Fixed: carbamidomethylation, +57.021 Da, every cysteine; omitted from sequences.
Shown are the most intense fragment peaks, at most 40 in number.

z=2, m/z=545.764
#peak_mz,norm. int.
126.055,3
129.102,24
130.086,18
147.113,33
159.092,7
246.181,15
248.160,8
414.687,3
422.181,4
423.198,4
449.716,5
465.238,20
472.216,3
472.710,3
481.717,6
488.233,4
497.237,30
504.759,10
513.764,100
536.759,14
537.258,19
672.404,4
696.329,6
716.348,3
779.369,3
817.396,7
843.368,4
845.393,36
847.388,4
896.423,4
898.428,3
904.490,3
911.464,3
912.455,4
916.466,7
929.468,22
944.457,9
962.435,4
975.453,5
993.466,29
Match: PPSREEM(+15.99)TK (confidence 99%)
Mods: oxidation on M7
Elemental formula: C44H75N13O17S
Explained intensity: 65%
Bonds covered: 4 of 8
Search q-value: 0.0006
Peak labels:
m/z 147.113: y1 +K
m/z 248.160: y2 +T
m/z 993.466: y8
m/z 497.237: y8²⁺
m/z 696.329: b6
m/z 843.368: b7 +M(+15.99)
m/z 472.710: b8²⁺ +T
m/z 129.102: y1-H2O
m/z 130.086: y1-NH3
m/z 929.468: y8-CH4SO
m/z 975.453: y8-H2O
m/z 465.238: y8-CH4SO²⁺
m/z 488.233: y8-H2O²⁺
m/z 779.369: b7-CH4SO
m/z 513.764: p-CH4SO²⁺
m/z 536.759: p-H2O²⁺

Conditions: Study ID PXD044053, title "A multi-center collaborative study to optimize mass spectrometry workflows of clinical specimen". Sample organism: Homo sapiens. Protease: trypsin. How were the ions fragmented? By HCD.